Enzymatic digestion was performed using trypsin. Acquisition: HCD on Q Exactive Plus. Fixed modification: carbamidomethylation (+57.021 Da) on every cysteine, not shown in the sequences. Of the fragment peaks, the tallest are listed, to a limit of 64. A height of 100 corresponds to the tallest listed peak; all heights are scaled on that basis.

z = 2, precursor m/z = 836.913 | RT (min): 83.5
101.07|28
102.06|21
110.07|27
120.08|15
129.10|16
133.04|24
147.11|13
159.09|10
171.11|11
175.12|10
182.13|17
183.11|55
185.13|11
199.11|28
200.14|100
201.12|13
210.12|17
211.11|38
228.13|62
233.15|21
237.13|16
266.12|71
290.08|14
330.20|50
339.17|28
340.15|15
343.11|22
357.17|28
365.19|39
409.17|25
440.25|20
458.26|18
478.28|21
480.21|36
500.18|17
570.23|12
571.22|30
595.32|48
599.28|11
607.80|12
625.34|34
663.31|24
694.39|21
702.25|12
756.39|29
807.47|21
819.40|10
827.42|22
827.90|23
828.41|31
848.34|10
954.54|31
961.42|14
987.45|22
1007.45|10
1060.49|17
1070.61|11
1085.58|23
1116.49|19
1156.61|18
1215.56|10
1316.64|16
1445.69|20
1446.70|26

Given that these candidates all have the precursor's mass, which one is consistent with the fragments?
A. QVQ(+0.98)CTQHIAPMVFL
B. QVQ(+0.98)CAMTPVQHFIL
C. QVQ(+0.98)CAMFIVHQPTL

The peptide is QVQ(+0.98)CAMFIVHQPTL (C). The b and y ion matches total 5 for A, 7 for B and 14 for C.

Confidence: 99%
Annotated peaks: a2 200.14, int. HQ 266.12, b2 228.13, y3 330.20, y5 595.32, int. VHQ 365.19, b2-NH3 211.11, y8 954.54, b5-NH3 571.22, b3 357.17, a1 101.07, b3-H2O 339.17, int. PT 199.11, imm H 110.07, y12 13C 1446.70, imm C(cam) 133.04, b11-H2O++ 663.31, y9 1085.58, precursor-H2O++ 827.90, int. IVHQ 478.28, y7 807.47, y2 233.15, y6 694.39, y4-H2O 440.25, y12 1445.69, y4 458.26, y10 1156.61, b2-H2O 210.12, b9-H2O 1060.49, b4-NH3 500.18, y11 1316.64, int. VH 237.13, b3-NH3 340.15, imm F 120.08, int. Q(+0.98)C 290.08, b8-H2O 961.42, b6-NH3 702.25, b5-H2O 570.23, int. PT-CO 171.11, b10-H2O++ 599.28, b7-H2O 848.34, b10 1215.56